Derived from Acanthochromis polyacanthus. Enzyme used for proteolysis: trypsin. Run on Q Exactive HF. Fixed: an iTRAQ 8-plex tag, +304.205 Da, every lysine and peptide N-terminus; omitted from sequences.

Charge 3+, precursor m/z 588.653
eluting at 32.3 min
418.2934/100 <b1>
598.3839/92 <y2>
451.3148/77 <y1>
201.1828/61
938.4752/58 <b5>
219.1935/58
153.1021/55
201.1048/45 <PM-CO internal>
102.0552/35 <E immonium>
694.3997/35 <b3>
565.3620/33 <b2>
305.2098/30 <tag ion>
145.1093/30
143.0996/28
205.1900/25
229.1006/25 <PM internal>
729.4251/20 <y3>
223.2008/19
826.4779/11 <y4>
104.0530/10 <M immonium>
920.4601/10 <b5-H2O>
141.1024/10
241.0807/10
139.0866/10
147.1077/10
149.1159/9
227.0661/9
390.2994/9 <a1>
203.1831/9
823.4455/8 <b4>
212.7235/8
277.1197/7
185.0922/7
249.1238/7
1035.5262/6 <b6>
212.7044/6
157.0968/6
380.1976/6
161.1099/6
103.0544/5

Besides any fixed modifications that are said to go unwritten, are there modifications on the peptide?
No reportable modification.

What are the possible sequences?
LFEEDPMFK
Confidence in the match: 0.99